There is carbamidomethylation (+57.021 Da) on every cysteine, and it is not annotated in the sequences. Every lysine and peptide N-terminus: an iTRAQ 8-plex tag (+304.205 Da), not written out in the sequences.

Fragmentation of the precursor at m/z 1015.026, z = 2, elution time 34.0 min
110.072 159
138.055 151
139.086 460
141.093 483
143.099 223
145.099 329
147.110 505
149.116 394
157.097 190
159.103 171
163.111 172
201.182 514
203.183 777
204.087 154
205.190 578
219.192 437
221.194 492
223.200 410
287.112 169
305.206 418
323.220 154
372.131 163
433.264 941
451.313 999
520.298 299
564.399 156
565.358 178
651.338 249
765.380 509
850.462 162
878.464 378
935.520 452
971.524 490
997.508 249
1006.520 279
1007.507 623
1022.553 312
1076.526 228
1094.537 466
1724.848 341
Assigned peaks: y1 = 451.313 | y2 = 564.399 | y5 = 935.520 | y6 = 1022.553 | b1 = 433.264 | b2 = 520.298 | b3 = 651.338 | b4 = 765.380 | b5 = 878.464 | b6 = 1007.507 | b7 = 1094.537 | b7-H2O = 1076.526 | prec-NH3^2+ = 1006.520 | int(PNC) = 372.131
Top hit: QSMNLESPNCLK (confidence 90%)
Mods: only the fixed ones
Calculated mass: 2028.0594 Da
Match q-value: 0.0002
Species: Penaeus vannamei
Measured neutral mass: 2028.037 Da
Order taken from the database: P8-C10

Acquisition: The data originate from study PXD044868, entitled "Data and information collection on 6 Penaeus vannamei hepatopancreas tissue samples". Sample source (organism): Penaeus vannamei. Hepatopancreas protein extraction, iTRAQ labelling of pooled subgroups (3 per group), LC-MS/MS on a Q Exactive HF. Experimental condition: material: hepatopancreas; treatment: white spot syndrome virus infection; time: 12 h post infection. Enzyme: trypsin. Spectra were acquired on Q Exactive HF.